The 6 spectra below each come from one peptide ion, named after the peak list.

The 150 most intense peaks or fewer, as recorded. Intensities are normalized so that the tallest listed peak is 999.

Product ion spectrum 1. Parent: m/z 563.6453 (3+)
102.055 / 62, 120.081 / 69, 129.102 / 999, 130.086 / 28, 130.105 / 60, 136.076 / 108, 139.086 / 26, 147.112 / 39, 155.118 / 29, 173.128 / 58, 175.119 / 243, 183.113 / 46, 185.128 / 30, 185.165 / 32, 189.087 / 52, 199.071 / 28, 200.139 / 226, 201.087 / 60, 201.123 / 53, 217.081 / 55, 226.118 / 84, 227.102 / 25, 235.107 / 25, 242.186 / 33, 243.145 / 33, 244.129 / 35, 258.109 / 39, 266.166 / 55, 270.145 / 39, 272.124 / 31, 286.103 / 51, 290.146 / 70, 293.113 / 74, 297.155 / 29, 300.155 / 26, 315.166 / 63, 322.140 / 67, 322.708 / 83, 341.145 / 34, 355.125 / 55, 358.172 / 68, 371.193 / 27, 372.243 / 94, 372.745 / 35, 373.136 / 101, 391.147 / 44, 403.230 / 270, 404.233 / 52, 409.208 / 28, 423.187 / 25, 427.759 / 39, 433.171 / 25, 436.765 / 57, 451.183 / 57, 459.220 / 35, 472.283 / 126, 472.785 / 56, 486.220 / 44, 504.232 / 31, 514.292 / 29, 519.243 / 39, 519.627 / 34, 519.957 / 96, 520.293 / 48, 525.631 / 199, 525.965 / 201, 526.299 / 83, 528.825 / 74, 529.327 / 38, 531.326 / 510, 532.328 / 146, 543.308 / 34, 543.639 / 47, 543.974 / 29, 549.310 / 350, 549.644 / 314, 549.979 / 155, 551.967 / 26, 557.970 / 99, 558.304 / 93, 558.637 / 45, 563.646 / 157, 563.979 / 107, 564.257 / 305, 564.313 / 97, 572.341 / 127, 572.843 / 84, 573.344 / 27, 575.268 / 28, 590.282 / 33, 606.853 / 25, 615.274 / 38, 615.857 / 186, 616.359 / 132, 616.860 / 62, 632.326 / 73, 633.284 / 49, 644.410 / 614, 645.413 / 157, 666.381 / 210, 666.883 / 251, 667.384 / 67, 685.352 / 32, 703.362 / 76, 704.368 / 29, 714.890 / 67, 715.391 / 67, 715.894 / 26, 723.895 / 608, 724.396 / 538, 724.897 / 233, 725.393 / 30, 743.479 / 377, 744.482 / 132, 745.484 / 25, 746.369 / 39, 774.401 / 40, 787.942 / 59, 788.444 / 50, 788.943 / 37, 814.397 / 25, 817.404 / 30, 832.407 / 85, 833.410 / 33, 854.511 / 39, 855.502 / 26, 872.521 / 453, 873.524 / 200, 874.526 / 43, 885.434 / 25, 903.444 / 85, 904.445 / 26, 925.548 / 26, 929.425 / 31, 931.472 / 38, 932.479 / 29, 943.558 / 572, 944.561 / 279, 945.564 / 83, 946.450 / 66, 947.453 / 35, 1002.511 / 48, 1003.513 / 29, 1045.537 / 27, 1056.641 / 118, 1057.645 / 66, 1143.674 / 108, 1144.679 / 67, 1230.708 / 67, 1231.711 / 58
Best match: (+42.01)-AKDTSSLAEVIKLDR at M+1 [confident, 99%]
Modifications: acetylation on the N-terminus; Formula: C72H126N20O26; Monoisotopic mass: 1686.9152 Da; Cleavages seen: 14 of 14; Precursor neutral mass: 1687.914 Da (M+1 peak)
Fragment matches:
* 644.410 = y(5)
* 723.895 = y(13) 2+
* 943.558 = y(8)
* 724.396 = y(13) 2+ M+1
* 531.326 = y(4)
* 872.521 = y(7)
* 743.479 = y(6)
* 944.561 = y(8) M+1
* 403.230 = y(3)
* 666.883 = y(12) 2+ M+1
* 175.119 = y(1)
* 724.897 = y(13) 2+ M+2
* 666.381 = y(12) 2+
* 525.965 = y(14) 3+ M+1
* 873.524 = y(7) M+1
* 525.631 = y(14) 3+
* 615.857 = y(11) 2+
* 645.413 = y(5) M+1
* 532.328 = y(4) M+1
* 744.482 = y(6) M+1
* 616.359 = y(11) 2+ M+1
* 572.341 = y(10) 2+
* 472.283 = y(8) 2+
* 1056.641 = y(9)
* 1143.674 = y(10)
* 372.243 = y(6) 2+
* 572.843 = y(10) 2+ M+1
* 526.299 = y(14) 3+ M+2
* 322.708 = y(5) 2+
* 945.564 = y(8) M+2
* 528.825 = y(9) 2+
* 290.146 = y(2)
* 1230.708 = y(11)
* 714.890 = y(13)-H2O 2+
* 1144.679 = y(10) M+1
* 667.384 = y(12) 2+ M+2
* 715.391 = y(13)-H2O 2+ M+1
* 1057.645 = y(9) M+1
* 616.860 = y(11) 2+ M+2
* 102.055 = imm. E
* 201.087 = int(AE)
* 787.942 = y(14) 2+
* 173.128 = int(SL-CO)
* 1231.711 = y(11) M+1
* 436.765 = y(7) 2+
* 472.785 = y(8) 2+ M+1
* 266.166 = y(4) 2+
* 217.081 = int(DT)
* 201.123 = int(SL)
* 189.087 = int(TS)
* 404.233 = y(3) M+1
* 788.444 = y(14) 2+ M+1
* 183.113 = int(SL-H2O)
* 391.147 = int(DTSS)
* 874.526 = y(7) M+2
* 854.511 = y(7)-H2O
* 427.759 = y(7)-H2O 2+
* 529.327 = y(9) 2+ M+1
* 788.943 = y(14) 2+ M+2
* 244.129 = int(KD)
* 372.745 = y(6) 2+ M+1
* 242.186 = int(IK)
* 725.393 = y(13) 2+ M+3
* 185.128 = int(LA)
* 199.071 = int(DT-H2O)
* 573.344 = y(10) 2+ M+2
* 715.894 = y(13)-H2O 2+ M+2
* 300.155 = int(AEV)
* 925.548 = y(8)-H2O
* 855.502 = y(7)-NH3
* 745.484 = y(6) M+2
* 606.853 = y(11)-H2O 2+

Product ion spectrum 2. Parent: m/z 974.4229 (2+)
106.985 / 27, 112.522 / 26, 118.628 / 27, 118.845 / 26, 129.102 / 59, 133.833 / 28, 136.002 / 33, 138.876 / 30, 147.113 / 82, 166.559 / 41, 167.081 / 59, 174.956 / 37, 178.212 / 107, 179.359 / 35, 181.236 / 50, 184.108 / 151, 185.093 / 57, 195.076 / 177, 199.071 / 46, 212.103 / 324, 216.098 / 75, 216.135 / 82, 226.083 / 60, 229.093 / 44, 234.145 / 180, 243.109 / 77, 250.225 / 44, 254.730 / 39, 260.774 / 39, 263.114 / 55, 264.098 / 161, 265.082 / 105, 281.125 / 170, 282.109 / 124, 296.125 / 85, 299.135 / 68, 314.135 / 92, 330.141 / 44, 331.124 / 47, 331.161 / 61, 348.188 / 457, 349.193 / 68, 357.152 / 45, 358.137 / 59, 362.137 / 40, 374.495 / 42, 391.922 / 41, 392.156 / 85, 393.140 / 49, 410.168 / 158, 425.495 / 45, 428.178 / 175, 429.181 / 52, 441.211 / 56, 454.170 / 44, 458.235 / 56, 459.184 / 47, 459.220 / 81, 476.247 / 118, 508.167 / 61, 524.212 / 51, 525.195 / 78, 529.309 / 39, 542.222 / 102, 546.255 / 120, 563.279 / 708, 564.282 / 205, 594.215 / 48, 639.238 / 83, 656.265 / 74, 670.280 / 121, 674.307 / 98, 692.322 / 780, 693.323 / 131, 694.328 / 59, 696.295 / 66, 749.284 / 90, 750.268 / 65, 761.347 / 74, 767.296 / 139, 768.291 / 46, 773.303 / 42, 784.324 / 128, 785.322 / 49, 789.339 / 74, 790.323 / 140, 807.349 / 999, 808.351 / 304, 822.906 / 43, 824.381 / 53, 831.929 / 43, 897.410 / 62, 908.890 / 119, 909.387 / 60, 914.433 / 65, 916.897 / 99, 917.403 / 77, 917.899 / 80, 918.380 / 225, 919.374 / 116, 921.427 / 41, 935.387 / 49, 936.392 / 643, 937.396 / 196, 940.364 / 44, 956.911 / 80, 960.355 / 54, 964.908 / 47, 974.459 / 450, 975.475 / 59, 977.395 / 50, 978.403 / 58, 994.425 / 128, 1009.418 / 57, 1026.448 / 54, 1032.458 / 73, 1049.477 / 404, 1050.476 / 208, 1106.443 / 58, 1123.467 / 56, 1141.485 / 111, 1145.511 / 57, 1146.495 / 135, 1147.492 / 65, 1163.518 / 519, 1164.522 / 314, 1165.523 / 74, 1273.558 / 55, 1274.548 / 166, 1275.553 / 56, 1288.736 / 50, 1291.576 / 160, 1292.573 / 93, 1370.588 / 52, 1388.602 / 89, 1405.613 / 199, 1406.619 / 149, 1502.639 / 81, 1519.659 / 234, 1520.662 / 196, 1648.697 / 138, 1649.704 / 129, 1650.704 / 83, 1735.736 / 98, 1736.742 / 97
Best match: NPSENNQNLEN(+0.98)ESQNSK at M+1 [confident, 99%]
Modifications: deamidation on N11; Formula: C75H119N25O36; Monoisotopic mass: 1945.8250 Da; Cleavages seen: 16 of 16; Precursor neutral mass: 1946.831 Da (M+1 peak)
Fragment matches:
* 807.349 = y(7)
* 692.322 = y(6)
* 563.279 = y(5)
* 936.392 = y(8)
* 1163.518 = y(10)
* 348.188 = y(3)
* 1049.477 = y(9)
* 212.103 = b(2)
* 1164.522 = y(10) M+1
* 808.351 = y(7) M+1
* 1519.659 = y(13)
* 918.380 = y(8)-H2O
* 1050.476 = y(9) M+1
* 564.282 = y(5) M+1
* 1405.613 = y(12)
* 1520.662 = y(13) M+1
* 937.396 = y(8) M+1
* 234.145 = y(2)
* 195.076 = b(2)-NH3
* 428.178 = b(4)
* 281.125 = b(3)-H2O
* 1274.548 = y(11)-NH3
* 1291.576 = y(11)
* 410.168 = b(4)-H2O
* 184.108 = a(2)
* 1406.619 = y(12) M+1
* 790.323 = y(7)-NH3
* 767.296 = b(7)-NH3
* 1648.697 = y(14)
* 1146.495 = y(10)-NH3
* 693.323 = y(6) M+1
* 1649.704 = y(14) M+1
* 994.425 = b(9)-NH3
* 784.324 = b(7)
* 282.109 = b(3)-NH3
* 670.280 = int(PSENNQ)
* 546.255 = y(5)-NH3
* 476.247 = y(4)
* 919.374 = y(8)-H2O M+1
* 542.222 = b(5)
* 916.897 = y(16) 2+
* 674.307 = y(6)-H2O
* 1735.736 = y(15)
* 1736.742 = y(15) M+1
* 1292.573 = y(11) M+1
* 314.135 = int(PSE)
* 1388.602 = y(12)-NH3
* 296.125 = int(PSE-H2O)
* 639.238 = b(6)-NH3
* 1650.704 = y(14) M+2
* 147.113 = y(1)
* 216.135 = y(2)-H2O
* 459.220 = y(4)-NH3
* 1502.639 = y(13)-NH3
* 917.899 = y(16) 2+ M+2
* 525.195 = b(5)-NH3
* 243.109 = int(NQ)
* 917.403 = y(16) 2+ M+1
* 216.098 = int(SQ)
* 789.339 = y(7)-H2O
* 1165.523 = y(10) M+2
* 656.265 = b(6)
* 1032.458 = y(9)-NH3
* 349.193 = y(3) M+1
* 299.135 = b(3)
* 1147.492 = y(10)-NH3 M+1
* 331.161 = y(3)-NH3
* 129.102 = y(1)-H2O
* 167.081 = int(PS-H2O)
* 358.137 = int(ENN)
* 694.328 = y(6) M+2
* 185.093 = int(PS)
* 1145.511 = y(10)-H2O
* 458.235 = y(4)-H2O
* 1123.467 = b(10)-NH3
* 1275.553 = y(11)-NH3 M+1
* 1273.558 = y(11)-H2O
* 429.181 = b(4) M+1
* 524.212 = b(5)-H2O
* 785.322 = b(7) M+1
* 964.908 = parent-H2O 2+
* 459.184 = int(ESQN)
* 331.124 = int(SEN)
* 768.291 = b(7)-NH3 M+1
* 357.152 = int(NNQ)
* 229.093 = int(NN)
* 330.141 = int(SQN)

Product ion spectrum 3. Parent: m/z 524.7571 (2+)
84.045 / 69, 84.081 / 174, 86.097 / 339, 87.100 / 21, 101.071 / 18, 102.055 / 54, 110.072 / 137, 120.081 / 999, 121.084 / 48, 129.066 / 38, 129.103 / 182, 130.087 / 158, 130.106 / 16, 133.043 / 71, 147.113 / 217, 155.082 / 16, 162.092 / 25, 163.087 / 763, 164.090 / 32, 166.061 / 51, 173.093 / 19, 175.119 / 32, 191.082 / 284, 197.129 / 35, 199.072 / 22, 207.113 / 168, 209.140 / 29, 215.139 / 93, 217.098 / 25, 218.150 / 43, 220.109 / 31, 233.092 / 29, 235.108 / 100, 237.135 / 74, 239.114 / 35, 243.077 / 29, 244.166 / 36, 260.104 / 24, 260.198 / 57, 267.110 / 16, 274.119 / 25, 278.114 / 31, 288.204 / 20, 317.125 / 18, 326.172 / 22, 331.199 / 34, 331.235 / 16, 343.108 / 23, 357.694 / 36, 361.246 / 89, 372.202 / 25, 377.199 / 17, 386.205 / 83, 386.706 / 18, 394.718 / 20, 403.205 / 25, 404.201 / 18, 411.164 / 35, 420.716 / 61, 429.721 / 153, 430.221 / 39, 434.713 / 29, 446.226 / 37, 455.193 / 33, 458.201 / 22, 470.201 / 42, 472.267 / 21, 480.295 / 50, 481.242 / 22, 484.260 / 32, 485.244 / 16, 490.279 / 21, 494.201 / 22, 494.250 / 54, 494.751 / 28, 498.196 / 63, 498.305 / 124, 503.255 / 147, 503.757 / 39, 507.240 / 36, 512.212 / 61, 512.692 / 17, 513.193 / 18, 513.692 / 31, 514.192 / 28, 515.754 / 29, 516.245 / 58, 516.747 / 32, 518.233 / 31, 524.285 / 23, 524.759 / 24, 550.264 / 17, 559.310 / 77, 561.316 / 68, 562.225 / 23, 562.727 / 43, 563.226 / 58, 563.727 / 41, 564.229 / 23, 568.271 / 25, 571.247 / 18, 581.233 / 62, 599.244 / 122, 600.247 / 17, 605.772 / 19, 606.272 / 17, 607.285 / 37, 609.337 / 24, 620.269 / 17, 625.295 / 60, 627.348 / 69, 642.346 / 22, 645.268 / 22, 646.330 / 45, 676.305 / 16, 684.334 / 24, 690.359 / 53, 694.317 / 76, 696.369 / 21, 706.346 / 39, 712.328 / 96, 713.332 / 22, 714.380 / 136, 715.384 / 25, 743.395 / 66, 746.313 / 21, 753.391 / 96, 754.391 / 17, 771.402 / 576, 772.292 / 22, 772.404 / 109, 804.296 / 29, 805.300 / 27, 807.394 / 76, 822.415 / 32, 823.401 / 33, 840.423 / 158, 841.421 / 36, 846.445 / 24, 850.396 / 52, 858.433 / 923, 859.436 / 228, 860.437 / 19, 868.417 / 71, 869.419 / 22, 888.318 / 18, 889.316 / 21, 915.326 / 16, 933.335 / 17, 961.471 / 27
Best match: (+42.01)-FSGSEHTLK at M+1 [probable, 90%]
Modifications: acetylation on the N-terminus; Formula: C46H70N12O16; Monoisotopic mass: 1046.5033 Da; Cleavages seen: 8 of 8; Precursor neutral mass: 1047.500 Da (M+1 peak)
Fragment matches:
* 120.081 = imm. F
* 858.433 = y(8)
* 771.402 = y(7)
* 86.097 = imm. L/I
* 859.436 = y(8) M+1
* 147.113 = y(1)
* 129.103 = y(1)-H2O
* 84.081 = imm. K-NH3
* 130.087 = y(1)-NH3
* 840.423 = y(8)-H2O
* 429.721 = y(8) 2+
* 110.072 = imm. H
* 714.380 = y(6)
* 498.305 = y(4)
* 772.404 = y(7) M+1
* 753.391 = y(7)-H2O
* 215.139 = int(TL)
* 361.246 = y(3)
* 386.205 = y(7) 2+
* 84.045 = imm. E-H2O
* 627.348 = y(5)
* 420.716 = y(8)-H2O 2+
* 260.198 = y(2)
* 102.055 = imm. E
* 480.295 = y(4)-H2O
* 121.084 = imm. F M+1
* 430.221 = y(8) 2+ M+1
* 357.694 = y(6) 2+
* 841.421 = y(8)-H2O M+1
* 197.129 = int(TL-H2O)
* 239.114 = int(HT)
* 411.164 = int(GSEH)
* 455.193 = int(SEHT)
* 715.384 = y(6) M+1
* 162.092 = a(1)
* 609.337 = y(5)-H2O
* 481.242 = int(EHTL)
* 696.369 = y(6)-H2O
* 87.100 = imm. L/I M+1
* 860.437 = y(8) M+2
* 386.706 = y(7) 2+ M+1
* 377.199 = y(7)-H2O 2+
* 754.391 = y(7)-H2O M+1
* 130.106 = y(1)-H2O M+1
* 267.110 = int(EH)

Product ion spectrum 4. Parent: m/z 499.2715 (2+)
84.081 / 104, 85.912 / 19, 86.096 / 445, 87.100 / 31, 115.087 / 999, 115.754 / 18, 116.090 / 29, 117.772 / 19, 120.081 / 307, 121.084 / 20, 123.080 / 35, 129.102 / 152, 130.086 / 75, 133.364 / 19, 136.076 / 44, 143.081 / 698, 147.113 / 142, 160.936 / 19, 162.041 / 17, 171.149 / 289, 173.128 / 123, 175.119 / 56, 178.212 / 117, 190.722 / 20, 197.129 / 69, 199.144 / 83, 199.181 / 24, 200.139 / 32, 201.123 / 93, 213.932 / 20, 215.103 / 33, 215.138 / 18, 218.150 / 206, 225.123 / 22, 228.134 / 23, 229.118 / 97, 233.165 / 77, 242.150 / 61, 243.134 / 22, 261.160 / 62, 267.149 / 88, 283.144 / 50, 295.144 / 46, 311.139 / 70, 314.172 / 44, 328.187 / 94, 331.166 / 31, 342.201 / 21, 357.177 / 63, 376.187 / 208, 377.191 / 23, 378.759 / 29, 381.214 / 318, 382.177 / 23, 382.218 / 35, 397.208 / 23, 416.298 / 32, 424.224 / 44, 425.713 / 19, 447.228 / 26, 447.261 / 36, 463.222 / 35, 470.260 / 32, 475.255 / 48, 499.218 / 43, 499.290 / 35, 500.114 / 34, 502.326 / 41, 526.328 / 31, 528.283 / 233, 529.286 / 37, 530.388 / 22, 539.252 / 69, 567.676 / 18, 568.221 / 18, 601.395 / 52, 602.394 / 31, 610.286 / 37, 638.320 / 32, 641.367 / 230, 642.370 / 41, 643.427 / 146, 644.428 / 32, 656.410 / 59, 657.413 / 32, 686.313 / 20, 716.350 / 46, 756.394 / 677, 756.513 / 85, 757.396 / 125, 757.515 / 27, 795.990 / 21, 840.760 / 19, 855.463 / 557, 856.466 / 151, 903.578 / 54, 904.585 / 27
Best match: (+42.01)-VVDLFYAK at M+1 [probable, 90%]
Modifications: acetylation on the N-terminus; Formula: C49H73N9O13; Monoisotopic mass: 995.5328 Da; Cleavages seen: 7 of 7; Precursor neutral mass: 996.528 Da (M+1 peak)
Fragment matches:
* 756.394 = y(6)
* 855.463 = y(7)
* 86.096 = imm. L/I
* 381.214 = y(3)
* 120.081 = imm. F
* 528.283 = y(4)
* 641.367 = y(5)
* 376.187 = int(DLF)
* 218.150 = y(2)
* 129.102 = y(1)-H2O
* 856.466 = y(7) M+1
* 147.113 = y(1)
* 757.396 = y(6) M+1
* 84.081 = imm. K-NH3
* 229.118 = int(DL)
* 328.187 = a(3)
* 201.123 = y(2)-NH3
* 233.165 = int(LF-CO)
* 130.086 = y(1)-NH3
* 311.139 = int(FY)
* 539.252 = int(DLFY)
* 261.160 = int(LF)
* 283.144 = int(FY-CO)
* 475.255 = int(VDLF)
* 136.076 = imm. Y
* 424.224 = int(LFY)
* 642.370 = y(5) M+1
* 529.286 = y(4) M+1
* 382.218 = y(3) M+1
* 215.103 = int(VD)
* 200.139 = y(2)-H2O
* 87.100 = imm. L/I M+1
* 377.191 = int(DLF) M+1
* 382.177 = int(FYA)
* 121.084 = imm. F M+1

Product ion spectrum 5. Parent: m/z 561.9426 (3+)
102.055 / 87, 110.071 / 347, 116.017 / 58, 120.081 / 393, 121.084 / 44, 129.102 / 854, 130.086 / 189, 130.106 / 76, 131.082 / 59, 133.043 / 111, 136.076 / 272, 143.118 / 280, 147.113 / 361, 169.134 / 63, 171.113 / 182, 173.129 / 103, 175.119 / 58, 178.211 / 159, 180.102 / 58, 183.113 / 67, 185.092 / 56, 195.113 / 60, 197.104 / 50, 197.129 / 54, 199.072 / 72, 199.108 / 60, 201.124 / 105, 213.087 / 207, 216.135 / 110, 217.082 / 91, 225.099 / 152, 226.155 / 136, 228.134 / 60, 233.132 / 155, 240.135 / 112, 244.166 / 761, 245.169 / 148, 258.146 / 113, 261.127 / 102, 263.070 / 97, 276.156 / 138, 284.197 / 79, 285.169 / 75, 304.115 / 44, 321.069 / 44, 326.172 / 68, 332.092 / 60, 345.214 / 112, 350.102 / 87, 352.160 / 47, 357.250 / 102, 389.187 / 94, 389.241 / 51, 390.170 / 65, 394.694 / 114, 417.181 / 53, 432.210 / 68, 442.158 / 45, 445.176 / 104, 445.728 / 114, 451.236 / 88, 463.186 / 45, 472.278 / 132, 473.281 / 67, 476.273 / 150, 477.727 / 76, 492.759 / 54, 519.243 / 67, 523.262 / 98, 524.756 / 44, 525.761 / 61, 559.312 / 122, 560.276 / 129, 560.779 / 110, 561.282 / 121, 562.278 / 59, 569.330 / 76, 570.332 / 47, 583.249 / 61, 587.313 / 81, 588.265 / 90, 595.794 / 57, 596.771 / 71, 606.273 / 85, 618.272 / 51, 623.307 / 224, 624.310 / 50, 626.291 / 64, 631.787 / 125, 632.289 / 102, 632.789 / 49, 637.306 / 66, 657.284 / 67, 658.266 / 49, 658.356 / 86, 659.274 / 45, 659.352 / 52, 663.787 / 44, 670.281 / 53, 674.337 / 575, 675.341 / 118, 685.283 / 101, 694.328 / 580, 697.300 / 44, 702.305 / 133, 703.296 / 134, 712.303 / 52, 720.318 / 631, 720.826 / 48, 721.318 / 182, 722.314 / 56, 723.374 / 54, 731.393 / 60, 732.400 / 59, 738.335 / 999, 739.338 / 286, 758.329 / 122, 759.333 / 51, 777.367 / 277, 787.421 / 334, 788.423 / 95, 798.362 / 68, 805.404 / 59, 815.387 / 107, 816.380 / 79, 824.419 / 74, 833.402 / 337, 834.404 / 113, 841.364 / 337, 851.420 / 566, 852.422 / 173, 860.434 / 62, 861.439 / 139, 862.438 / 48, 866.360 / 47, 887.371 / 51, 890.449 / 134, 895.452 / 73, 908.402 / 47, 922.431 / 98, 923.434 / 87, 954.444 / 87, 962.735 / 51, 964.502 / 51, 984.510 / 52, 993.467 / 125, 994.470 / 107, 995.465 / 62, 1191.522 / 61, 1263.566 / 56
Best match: SKSESSNLLDM(+15.99)SIEK [confident, 99%]
Modifications: oxidation on M11; Formula: C68H118N18O29S; Monoisotopic mass: 1682.8033 Da; Cleavages seen: 12 of 14; Precursor neutral mass: 1682.806 Da
Fragment matches:
* 738.335 = y(6)
* 129.102 = y(1)-H2O
* 720.318 = b(7)
* 674.337 = y(6)-CH4SO
* 851.420 = y(7)
* 147.113 = y(1)
* 833.402 = b(8)
* 787.421 = y(7)-CH4SO
* 739.338 = y(6) M+1
* 623.307 = y(5)
* 130.086 = y(1)-NH3
* 721.318 = b(7) M+1
* 852.422 = y(7) M+1
* 476.273 = y(4)
* 276.156 = y(2)
* 703.296 = b(7)-NH3
* 702.305 = b(7)-H2O
* 559.312 = y(5)-CH4SO
* 675.341 = y(6)-CH4SO M+1
* 258.146 = y(2)-H2O
* 834.404 = b(8) M+1
* 216.135 = b(2)
* 815.387 = b(8)-H2O
* 788.423 = y(7)-CH4SO M+1
* 588.265 = b(6)-H2O
* 350.102 = int(DM(+15.99)S)
* 102.055 = imm. E
* 606.273 = b(6)
* 816.380 = b(8)-NH3
* 130.106 = y(1)-H2O M+1
* 432.210 = b(4)
* 519.243 = b(5)
* 1191.522 = b(11)-NH3
* 199.108 = b(2)-NH3
* 332.092 = int(DM(+15.99)S-H2O)
* 805.404 = a(8)
* 722.314 = b(7) M+2
* 389.241 = y(3)
* 964.502 = y(8)
* 624.310 = y(5) M+1
* 463.186 = int(LDM(+15.99)S)
* 304.115 = int(SES)

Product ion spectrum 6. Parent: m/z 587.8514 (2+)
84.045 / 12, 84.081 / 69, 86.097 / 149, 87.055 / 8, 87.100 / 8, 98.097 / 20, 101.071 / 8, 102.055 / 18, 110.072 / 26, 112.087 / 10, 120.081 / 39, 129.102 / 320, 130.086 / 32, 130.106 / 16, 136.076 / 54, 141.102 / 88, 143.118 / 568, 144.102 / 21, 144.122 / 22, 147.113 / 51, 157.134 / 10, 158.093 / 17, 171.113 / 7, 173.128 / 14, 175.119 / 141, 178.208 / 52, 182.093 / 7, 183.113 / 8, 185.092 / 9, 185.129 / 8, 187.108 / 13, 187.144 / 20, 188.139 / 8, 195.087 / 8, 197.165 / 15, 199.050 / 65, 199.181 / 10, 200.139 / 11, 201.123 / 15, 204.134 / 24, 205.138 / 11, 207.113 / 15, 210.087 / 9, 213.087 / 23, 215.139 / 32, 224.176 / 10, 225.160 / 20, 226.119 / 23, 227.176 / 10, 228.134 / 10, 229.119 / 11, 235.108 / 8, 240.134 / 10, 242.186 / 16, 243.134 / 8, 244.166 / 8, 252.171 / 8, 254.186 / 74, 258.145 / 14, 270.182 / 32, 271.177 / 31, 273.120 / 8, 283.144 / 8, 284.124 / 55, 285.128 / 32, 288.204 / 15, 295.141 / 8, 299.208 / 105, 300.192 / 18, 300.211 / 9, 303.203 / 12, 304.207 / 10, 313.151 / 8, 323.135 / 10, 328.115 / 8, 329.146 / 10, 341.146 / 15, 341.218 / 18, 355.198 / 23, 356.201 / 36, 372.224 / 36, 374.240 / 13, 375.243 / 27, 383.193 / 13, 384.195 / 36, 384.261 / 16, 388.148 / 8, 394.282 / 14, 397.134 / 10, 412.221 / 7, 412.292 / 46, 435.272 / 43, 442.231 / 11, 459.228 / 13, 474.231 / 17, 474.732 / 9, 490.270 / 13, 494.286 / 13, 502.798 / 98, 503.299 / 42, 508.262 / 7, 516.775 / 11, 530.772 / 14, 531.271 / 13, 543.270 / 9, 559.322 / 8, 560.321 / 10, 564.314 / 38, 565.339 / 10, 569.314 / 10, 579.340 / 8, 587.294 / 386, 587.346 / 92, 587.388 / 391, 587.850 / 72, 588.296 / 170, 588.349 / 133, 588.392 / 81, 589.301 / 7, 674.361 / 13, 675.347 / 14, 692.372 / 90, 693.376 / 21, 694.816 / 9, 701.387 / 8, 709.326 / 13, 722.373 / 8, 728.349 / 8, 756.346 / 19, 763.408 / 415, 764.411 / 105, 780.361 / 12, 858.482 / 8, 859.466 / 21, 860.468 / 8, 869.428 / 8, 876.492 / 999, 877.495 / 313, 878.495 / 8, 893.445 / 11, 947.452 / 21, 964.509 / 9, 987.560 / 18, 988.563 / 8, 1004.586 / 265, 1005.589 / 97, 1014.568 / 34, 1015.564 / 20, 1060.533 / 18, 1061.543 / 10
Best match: (+42.01)-KKLFNQLNK [probable, 95%]
Modifications: acetylation on the N-terminus; Formula: C54H91N15O14; Monoisotopic mass: 1173.6870 Da; Cleavages seen: 5 of 8; Precursor neutral mass: 1173.688 Da
Fragment matches:
* 876.492 = y(7)
* 143.118 = a(1)
* 763.408 = y(6)
* 129.102 = y(1)-H2O
* 877.495 = y(7) M+1
* 1004.586 = y(8)
* 86.097 = imm. L/I
* 764.411 = y(6) M+1
* 299.208 = b(2)
* 502.798 = y(8) 2+
* 1005.589 = y(8) M+1
* 587.850 = parent 2+
* 84.081 = imm. K-NH3
* 147.113 = y(1)
* 412.292 = b(3)
* 503.299 = int(KLFN)
* 120.081 = imm. F
* 130.086 = y(1)-NH3
* 271.177 = b(4)-H2O 2+
* 144.122 = a(1) M+1
* 859.466 = y(7)-NH3
* 987.560 = y(8)-NH3
* 242.186 = int(KL)
* 130.106 = y(1)-H2O M+1
* 394.282 = b(3)-H2O
* 494.286 = y(8)-NH3 2+
* 374.240 = y(3)
* 84.045 = imm. Q-NH3
* 200.139 = int(LN-CO)
* 228.134 = int(LN)
* 300.211 = b(2) M+1
* 87.100 = imm. L/I M+1
* 579.340 = parent-NH3 2+
* 878.495 = y(7) M+2
* 87.055 = imm. N
* 860.468 = y(7)-NH3 M+1
* 988.563 = y(8)-NH3 M+1
* 101.071 = imm. Q
* 171.113 = b(1)

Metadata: Organism of origin: Borreliella burgdorferi. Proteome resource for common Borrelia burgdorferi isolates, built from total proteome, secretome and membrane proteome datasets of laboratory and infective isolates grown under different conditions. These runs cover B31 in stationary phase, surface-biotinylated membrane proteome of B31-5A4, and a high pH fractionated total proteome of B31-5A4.